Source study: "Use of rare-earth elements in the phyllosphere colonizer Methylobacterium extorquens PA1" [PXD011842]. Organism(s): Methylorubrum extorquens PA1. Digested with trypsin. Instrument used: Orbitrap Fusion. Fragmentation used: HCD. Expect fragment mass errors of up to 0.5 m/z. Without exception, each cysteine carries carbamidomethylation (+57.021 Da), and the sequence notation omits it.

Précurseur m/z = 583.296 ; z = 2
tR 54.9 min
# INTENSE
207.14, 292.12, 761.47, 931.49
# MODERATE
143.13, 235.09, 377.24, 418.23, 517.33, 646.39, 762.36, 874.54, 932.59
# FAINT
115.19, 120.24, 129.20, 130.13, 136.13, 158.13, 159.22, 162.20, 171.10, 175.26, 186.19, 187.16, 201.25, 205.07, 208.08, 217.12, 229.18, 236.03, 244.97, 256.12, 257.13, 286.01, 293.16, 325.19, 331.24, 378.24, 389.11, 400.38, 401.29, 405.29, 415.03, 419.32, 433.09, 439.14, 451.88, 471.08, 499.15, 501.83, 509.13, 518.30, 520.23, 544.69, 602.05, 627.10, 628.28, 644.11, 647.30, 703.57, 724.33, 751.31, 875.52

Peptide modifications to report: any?
Nope.

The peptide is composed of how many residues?
11 residues in total.

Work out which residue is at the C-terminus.
Arginine, i.e. R.

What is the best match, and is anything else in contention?
SFGIDEVSGVR
Match confidence: very strong
Not ruled out: -

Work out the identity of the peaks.
120.24 (F immonium), 175.26 (y1), 207.14 (a2), 235.09 (b2), 257.13 (y2-NH3), 292.12 (b3), 331.24 (y3), 377.24 (a4), 401.29 (y4-NH3), 418.23 (y4), 419.32 (y4 M+1), 517.33 (y5), 518.30 (y5 M+1), 520.23 (b5), 646.39 (y6), 647.30 (y6 M+1), 761.47 (y7), 762.36 (y7 M+1), 874.54 (y8), 875.52 (y8 M+1), 931.49 (y9), 932.59 (y9 M+1)